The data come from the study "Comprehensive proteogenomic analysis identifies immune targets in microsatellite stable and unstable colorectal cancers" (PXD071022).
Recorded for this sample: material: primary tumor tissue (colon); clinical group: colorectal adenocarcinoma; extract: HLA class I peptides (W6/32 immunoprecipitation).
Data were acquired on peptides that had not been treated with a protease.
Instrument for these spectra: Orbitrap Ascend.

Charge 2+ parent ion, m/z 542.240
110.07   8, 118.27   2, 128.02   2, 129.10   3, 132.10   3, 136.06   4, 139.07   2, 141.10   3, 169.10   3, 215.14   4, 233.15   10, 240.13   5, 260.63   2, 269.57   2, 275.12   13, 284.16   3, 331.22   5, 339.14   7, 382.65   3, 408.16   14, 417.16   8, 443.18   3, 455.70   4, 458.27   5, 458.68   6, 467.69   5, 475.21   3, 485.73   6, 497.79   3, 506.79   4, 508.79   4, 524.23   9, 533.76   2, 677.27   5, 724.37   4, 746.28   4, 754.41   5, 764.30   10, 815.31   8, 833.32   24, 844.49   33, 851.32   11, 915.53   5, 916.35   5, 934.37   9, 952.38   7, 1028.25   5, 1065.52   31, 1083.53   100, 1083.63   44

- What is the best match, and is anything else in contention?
  1. HHAESDSSTL | 99%

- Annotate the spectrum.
  y1 (132.10), y2 (233.15), b2 (275.12), b4 (475.21), b6 (677.27), b6++ (339.14), b7 (764.30), b7++ (382.65), b8 (851.32), b9 (952.38), y2-H2O (215.14), b7-H2O (746.28), b8-H2O (833.32), b8-H2O++ (417.16), b9-H2O (934.37), b9-H2O++ (467.69), imm H (110.07)

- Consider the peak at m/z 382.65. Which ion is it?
  m/z 382.65 represents b7++, namely the first 7 residues (HHAESDS), charge 2+.

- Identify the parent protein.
  Nucleoside diphosphate-linked moiety X motif 6 (NUDT6, P53370), residues 116 to 125.